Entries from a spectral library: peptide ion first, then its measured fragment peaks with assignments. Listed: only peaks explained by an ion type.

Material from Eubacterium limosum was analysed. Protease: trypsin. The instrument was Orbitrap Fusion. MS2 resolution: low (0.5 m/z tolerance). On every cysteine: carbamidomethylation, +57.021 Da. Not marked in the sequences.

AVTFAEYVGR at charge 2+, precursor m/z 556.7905
232.26 7 y2
331.32 5 y3
401.31 6 b4-H2O
472.13 52 y8²⁺
490.32 7 b5
494.33 9 y4
521.46 6 y9²⁺
548.12 100 parent-H2O²⁺
619.41 5 b6
623.35 14 y5
694.41 15 y6
695.43 4 y6 13C
841.50 6 y7
881.42 12 b8
942.56 14 y8
943.59 9 y8 13C
How sure: 0.99

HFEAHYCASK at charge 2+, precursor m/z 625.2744
285.08 72 b2
396.32 41 b3-H2O
485.22 43 b4
556.66 33 y9²⁺
757.43 32 a6
965.31 100 y8
1016.53 65 b8
How sure: 0.99

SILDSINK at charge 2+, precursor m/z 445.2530
173.09 36 a2
201.12 31 b2
261.20 1 y2
314.25 6 b3
345.39 2 y6²⁺
461.36 3 y4
576.34 13 y5
577.32 3 y5 13C
689.38 100 y6
690.36 39 y6 13C
743.48 2 b7
How sure: 0.99

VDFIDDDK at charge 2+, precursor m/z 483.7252
215.18 14 b2
262.00 16 y2
361.95 10 b3
474.87 100 parent-H2O²⁺
492.20 11 y4
605.33 20 y5
752.27 51 y6
753.40 16 y6 13C
How sure: 0.99